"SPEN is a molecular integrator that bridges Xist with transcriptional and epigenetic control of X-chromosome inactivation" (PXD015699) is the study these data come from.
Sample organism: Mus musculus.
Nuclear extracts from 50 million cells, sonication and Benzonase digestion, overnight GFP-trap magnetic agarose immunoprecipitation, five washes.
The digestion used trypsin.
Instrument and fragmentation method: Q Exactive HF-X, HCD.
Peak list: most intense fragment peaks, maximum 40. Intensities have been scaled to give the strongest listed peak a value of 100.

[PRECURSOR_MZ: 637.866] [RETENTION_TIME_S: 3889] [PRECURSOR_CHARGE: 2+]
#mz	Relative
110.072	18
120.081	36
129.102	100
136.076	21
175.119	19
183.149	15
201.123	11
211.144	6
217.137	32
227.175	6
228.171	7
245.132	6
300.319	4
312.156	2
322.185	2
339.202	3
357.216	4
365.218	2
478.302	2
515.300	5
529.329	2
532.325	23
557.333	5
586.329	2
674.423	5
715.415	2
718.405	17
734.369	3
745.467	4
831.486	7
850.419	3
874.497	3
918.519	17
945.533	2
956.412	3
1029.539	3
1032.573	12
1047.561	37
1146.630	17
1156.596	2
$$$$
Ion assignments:
- 120.08: imm. F
- 175.12: y1
- 201.12: internal SL
- 211.14: b2-NH3
- 228.17: b2
- 322.19: y2
- 339.20: b3-H2O
- 357.22: b3
- 515.30: y4-NH3
- 532.33: y4
- 557.33: b5
- 718.41: y5
- 831.49: y6
- 918.52: y7
- 1047.56: y8
- 1146.63: y9
Interpretation: KVESLWPIFR
Est. probability: 99%
PTMs: none
Calculated monoisotopic mass: 1273.7183 Da
Matched intensity: 46%
Bonds covered: 8 of 9
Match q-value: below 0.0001
Taxon: Mus musculus
Measured neutral mass: 1273.717 Da
Order taken from the database: P7-I8
Apparently also in the isolation window: MISAEAPVLFAK/2 at m/z 638.85, with b2 245.13, y3 365.22, y4 478.30, y6 674.42, y8 874.50, y10 1032.57